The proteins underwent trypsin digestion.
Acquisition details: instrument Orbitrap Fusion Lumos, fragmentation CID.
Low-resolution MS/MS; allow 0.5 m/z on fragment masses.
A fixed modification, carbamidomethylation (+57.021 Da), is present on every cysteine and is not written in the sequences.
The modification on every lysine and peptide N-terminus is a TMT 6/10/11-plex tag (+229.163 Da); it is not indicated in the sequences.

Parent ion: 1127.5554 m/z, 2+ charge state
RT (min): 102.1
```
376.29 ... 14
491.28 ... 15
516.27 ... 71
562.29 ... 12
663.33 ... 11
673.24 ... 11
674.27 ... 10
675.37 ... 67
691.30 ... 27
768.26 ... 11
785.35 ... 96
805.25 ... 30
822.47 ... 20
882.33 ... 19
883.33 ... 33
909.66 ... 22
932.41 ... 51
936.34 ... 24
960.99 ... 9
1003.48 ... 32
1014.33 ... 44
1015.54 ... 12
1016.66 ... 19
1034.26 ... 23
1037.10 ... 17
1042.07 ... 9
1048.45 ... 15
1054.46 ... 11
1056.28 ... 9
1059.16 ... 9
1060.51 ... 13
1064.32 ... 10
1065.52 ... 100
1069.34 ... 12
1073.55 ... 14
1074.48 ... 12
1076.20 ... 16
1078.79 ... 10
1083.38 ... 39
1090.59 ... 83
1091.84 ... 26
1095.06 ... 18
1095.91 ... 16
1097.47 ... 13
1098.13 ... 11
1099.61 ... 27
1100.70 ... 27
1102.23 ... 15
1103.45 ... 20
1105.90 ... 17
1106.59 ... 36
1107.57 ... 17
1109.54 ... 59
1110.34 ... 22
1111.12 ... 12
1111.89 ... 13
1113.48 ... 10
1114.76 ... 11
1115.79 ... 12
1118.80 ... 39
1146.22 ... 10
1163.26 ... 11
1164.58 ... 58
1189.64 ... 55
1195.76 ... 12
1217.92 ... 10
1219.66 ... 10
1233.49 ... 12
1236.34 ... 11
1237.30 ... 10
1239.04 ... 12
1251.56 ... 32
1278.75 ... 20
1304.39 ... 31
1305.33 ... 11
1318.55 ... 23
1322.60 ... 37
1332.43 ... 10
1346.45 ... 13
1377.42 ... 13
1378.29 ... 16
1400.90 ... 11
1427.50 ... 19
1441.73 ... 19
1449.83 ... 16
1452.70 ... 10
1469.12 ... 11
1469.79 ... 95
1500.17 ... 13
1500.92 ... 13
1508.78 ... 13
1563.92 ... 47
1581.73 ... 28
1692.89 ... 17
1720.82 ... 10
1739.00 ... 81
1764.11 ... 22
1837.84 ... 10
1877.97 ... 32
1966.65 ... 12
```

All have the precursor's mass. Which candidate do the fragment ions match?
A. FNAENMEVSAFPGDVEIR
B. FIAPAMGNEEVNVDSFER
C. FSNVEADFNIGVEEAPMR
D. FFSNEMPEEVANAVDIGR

Candidate A, FNAENMEVSAFPGDVEIR. b and y ions matched: 26 for A, 2 for B, 3 for C and 3 for D.

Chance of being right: 99%
Interpreted peaks: 491.28 -> b2; 516.27 -> y4; 562.29 -> b3; 663.33 -> a4; 673.24 -> b4-H2O; 691.30 -> b4; 785.35 -> y7; 805.25 -> b5; 932.41 -> y8; 936.34 -> b6; 1003.48 -> y9; 1048.45 -> b7-NH3; 1065.52 -> b7; 1073.55 -> y10-NH3; 1074.48 -> y10-NH3 13C; 1090.59 -> y10; 1118.80 -> prec-H2O 2+; 1164.58 -> b8; 1189.64 -> y11; 1233.49 -> b9-H2O; 1251.56 -> b9; 1318.55 -> y12; 1322.60 -> b10; 1449.83 -> y13; 1452.70 -> b11-NH3; 1469.79 -> b11; 1563.92 -> y14; 1692.89 -> y15; 1720.82 -> b14-H2O; 1739.00 -> b14; 1837.84 -> b15; 1877.97 -> y17